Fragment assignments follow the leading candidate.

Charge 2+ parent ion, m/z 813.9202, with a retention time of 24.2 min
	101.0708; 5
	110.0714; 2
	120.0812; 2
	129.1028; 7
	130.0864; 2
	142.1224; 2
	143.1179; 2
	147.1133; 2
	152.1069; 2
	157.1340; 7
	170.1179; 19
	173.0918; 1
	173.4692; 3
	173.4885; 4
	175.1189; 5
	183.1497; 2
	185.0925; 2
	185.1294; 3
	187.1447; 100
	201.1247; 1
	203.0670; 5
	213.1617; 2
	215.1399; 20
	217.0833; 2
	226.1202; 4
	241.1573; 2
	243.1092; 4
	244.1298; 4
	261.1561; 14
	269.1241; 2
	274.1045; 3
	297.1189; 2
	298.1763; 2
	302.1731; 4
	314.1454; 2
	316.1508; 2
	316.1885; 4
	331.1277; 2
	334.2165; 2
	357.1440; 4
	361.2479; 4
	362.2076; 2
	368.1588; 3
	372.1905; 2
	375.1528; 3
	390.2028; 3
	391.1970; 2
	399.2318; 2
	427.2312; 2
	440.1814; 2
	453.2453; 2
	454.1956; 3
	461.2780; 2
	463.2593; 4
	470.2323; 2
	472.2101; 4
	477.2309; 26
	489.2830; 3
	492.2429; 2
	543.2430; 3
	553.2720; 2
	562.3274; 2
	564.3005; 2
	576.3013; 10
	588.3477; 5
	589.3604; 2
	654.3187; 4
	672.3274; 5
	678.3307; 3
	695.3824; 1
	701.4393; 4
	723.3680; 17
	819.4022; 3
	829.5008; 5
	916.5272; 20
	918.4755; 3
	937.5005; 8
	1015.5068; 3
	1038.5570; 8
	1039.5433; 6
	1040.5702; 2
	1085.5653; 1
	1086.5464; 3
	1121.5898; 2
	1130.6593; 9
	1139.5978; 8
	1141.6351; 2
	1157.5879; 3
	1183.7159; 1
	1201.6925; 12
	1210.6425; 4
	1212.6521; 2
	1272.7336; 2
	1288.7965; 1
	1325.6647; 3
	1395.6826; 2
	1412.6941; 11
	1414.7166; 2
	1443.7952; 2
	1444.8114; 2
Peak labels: 147.11 [y1 +K] | 261.16 [y2 +N] | 390.20 [y3 +E] | 477.23 [y4 +S] | 576.30 [y5 +V] | 723.37 [y6 +F] | 937.50 [y7 +K(hib)] | 1038.56 [y8 +T] | 1139.60 [y9 +T] | 1210.64 [y10 +A] | 1325.66 [y11 +D] | 1412.69 [y12 +S] | 215.14 [b2 +TL] | 302.17 [b3 +S] | 129.10 [y1-H2O] | 130.09 [y1-NH3] | 244.13 [y2-NH3] | 372.19 [y3-H2O] | 1121.59 [y9-H2O] | 1395.68 [y12-NH3] | 470.23 [b5-H2O] | 672.33 [b7-H2O] | 187.14 [a2] | 173.09 [internal AT] | 201.12 [internal LS] | 203.07 [internal SD] | 217.08 [internal SE] | 274.10 [internal SDA] | 298.18 [internal TK(hib)-H2O] | 316.15 [internal LSD] | 316.19 [internal TK(hib)] | 331.13 [internal SEN] | 334.22 [internal K(hib)F-CO] | 362.21 [internal K(hib)F] | 375.15 [internal SDAT] | 461.28 [internal K(hib)FV] | 463.26 [internal TK(hib)F] | 562.33 [internal TK(hib)FV] | 120.08 [imm F]
Candidates:
1) TLSDATTK(hib)FVSENK, probability 0.90
Monoisotopic mass: 1625.8148 Da | Share of listed intensity explained: 58% | Cleavages seen: 12 of 13 | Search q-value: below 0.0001 | Protein match: CYFIP-related Rac1 interactor B (Cyrib, Q921M7) | Location: 200-213 | Measured neutral mass: 1625.826 Da | Order taken from the database: T1-L2

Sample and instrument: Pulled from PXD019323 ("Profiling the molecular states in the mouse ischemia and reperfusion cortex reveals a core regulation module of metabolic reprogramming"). Sample origin: Mus musculus. The proteins were cleaved with trypsin. Instrument: Q Exactive Plus, HCD.